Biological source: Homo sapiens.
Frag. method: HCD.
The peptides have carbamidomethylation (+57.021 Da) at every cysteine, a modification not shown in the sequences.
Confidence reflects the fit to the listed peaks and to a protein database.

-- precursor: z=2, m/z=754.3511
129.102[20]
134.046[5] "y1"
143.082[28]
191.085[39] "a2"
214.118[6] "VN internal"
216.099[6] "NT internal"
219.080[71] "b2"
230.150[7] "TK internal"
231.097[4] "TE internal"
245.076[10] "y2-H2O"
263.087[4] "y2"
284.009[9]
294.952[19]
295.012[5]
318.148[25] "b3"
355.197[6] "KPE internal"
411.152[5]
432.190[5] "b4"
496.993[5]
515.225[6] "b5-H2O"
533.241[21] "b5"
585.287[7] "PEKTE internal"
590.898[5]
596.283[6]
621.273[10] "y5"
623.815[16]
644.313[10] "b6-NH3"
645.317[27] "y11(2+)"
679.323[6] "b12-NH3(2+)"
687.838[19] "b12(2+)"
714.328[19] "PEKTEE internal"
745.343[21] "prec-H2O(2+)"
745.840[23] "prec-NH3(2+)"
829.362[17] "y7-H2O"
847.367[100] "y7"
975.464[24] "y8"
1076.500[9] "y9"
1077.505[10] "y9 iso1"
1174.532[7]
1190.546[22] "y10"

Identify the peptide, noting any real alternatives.
#1 SMVNTKPEKTEED (99%)

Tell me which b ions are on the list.
b2, b3, b4, b5 and b12.

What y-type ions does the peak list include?
y1, y2, y5, y7, y8, y9, y10 and y11.